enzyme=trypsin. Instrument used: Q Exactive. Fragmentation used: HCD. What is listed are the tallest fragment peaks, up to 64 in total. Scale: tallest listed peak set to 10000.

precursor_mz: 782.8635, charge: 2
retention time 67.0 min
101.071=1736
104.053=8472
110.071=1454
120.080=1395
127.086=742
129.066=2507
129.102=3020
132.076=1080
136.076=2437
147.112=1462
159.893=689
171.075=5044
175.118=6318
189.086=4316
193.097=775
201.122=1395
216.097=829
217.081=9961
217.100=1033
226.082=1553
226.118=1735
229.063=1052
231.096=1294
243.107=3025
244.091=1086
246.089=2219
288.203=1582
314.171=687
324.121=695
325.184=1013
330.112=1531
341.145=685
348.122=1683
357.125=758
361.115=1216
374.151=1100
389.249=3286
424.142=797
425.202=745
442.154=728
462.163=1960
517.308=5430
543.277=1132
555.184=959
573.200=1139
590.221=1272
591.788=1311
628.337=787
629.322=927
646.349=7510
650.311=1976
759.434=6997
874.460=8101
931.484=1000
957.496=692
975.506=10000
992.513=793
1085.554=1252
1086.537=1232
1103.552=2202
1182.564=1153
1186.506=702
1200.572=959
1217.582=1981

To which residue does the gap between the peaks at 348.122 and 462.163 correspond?
The interval measures 114.041 and matches asparagine (N), residue mass 114.043.

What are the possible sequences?
TDMNQTDIEQTIR
Confidence: almost certain, 99%

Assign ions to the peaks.
y8 (975.51) | b2 (217.08) | imm(M) (104.05) | y7 (874.46) | y5 (646.35) | y6 (759.43) | y1 (175.12) | y4 (517.31) | a2 (189.09) | y3 (389.25) | internal-NQ (243.11) | internal-MN (246.09) | b4 (462.16) | imm(Q) (101.07) | b3 (348.12) | y2 (288.20) | b3-H2O (330.11) | b5 (590.22) | y9-H2O (1085.55) | y9-NH3 (1086.54) | internal-DMN (361.12) | b5-NH3 (573.20) | y9-H2O²⁺ (543.28) | internal-MNQ (374.15) | y10-NH3 (1200.57) | y5-NH3 (629.32) | y5-H2O (628.34) | y8-H2O (957.50)

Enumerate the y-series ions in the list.
y1, y2, y3, y4, y5, y6, y7 and y8.

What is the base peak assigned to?
The signal at m/z 975.506 corresponds to y8, namely the last 8 residues (TDIEQTIR), charge 1+.

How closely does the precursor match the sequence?
The calculated value is m/z 782.8672, and the resulting error is -4.8 ppm.

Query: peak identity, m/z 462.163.
mz=462.163; ion=b4; description=the first 4 residues (TDMN), charge 1+